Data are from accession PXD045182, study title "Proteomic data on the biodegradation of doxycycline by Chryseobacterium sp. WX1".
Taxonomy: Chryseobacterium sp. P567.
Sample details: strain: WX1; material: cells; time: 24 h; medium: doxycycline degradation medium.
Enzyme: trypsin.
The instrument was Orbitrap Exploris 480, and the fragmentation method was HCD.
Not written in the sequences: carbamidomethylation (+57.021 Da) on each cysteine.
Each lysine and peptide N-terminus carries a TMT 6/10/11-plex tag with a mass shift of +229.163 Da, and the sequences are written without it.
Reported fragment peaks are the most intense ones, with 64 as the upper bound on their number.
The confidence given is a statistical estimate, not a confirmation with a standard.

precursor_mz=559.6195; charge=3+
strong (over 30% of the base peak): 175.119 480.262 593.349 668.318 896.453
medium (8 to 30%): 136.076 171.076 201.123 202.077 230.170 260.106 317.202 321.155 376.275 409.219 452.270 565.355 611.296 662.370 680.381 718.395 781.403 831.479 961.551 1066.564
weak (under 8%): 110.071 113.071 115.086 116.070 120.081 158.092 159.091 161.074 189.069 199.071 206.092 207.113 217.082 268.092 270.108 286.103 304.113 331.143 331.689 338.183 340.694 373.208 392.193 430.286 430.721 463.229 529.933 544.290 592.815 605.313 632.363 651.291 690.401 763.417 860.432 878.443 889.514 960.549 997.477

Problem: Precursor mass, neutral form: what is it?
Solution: The calculation (m/z − 1.00728) × 3 returns 1675.837 Da.

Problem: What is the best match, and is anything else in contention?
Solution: SYISTDLGMAAYR
Confidence: 99%

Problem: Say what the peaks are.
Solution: 668.318 y6; 480.262 b2; 896.453 b6; 593.349 b3; 175.119 y1; 611.296 y5; 781.403 y7; 680.381 b4; 662.370 b4-H2O; 409.219 y3; 136.076 immonium Y; 230.170 tag ion; 321.155 y2-NH3; 1066.564 b8; 317.202 b1; 565.355 a3; 452.270 a2; 201.123 internal IS; 260.106 internal GMA; 286.103 internal STD-H2O; 158.092 y1-NH3; 763.417 b5-H2O; 217.082 internal TD; 338.183 y2; 392.193 y3-NH3; 331.143 internal GMAA; 189.069 internal GM; 878.443 b6-H2O; 161.074 internal GM-CO; 304.113 internal STD; 997.477 y9; 463.229 y4-NH3; 199.071 internal TD-H2O; 651.291 y6-NH3

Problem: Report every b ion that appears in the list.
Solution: b1, b2, b3, b4, b6 and b8.

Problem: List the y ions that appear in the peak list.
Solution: y1, y2, y3, y5, y6, y7 and y9.

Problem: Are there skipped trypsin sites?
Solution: There are none.

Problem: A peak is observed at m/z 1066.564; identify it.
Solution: m/z 1066.564, ion b8, the first 8 residues (SYISTDLG), charge 1+.